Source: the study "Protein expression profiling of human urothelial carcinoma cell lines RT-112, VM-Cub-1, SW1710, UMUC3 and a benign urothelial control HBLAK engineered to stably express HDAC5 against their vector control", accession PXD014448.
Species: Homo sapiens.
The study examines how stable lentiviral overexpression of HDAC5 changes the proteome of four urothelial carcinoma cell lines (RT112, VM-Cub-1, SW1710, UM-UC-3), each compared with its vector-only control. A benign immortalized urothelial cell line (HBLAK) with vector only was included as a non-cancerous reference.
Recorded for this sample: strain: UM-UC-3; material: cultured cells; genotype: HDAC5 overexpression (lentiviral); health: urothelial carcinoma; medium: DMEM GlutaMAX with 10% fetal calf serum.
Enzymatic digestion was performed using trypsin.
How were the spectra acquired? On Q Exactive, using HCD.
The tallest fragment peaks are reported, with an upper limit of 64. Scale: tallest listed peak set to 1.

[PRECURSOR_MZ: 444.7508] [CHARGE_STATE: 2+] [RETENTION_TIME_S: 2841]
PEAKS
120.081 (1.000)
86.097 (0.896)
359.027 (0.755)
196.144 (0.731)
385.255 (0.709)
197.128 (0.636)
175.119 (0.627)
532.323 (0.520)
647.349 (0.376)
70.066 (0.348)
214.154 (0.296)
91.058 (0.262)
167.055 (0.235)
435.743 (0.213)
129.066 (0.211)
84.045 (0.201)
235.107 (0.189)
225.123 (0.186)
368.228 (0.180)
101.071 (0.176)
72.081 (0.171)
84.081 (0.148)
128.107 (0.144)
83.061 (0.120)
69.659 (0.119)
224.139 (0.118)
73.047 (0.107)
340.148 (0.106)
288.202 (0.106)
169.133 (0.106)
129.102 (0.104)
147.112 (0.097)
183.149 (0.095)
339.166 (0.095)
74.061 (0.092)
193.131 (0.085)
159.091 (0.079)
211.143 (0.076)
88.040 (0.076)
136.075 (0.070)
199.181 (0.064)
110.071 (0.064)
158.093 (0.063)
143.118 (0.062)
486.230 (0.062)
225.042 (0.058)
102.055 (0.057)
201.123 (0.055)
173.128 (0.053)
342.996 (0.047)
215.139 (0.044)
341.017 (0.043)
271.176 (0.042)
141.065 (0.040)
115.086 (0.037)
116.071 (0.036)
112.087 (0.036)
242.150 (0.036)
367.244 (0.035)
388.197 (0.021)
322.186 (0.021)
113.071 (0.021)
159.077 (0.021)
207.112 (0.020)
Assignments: 120.081 = F immonium, 86.097 = L/I immonium, 385.255 = y3, 175.119 = y1, 532.323 = y4, 647.349 = y5, 70.066 = P immonium, 214.154 = a2, 435.743 = p-H2O++, 84.045 = Q-NH3 immonium, 225.123 = b2-NH3, 368.228 = y3-NH3, 101.071 = a1, 224.139 = b2-H2O, 340.148 = b3-NH3, 288.202 = y2, 183.149 = internal PL-CO, 339.166 = b3-H2O, 211.143 = internal PL, 88.040 = D immonium, 158.093 = y1-NH3, 486.230 = b4-H2O, 271.176 = y2-NH3, 112.087 = R-NH3 immonium, 242.150 = b2, 367.244 = y3-H2O
Proposed peptides:
* QIDFPLR [very high]
Chemical formula: C41H65N11O11
Calculated monoisotopic mass: 887.4865 Da
Backbone bonds with an ion: 5 of 6
Source protein: Insulin-like growth factor 2 mRNA-binding protein 2 (IGF2BP2, Q9Y6M1)
Residues: 191-197
Taxon: Homo sapiens
Observed mass: 887.487 Da
Stretches of unproven order: Q1-I2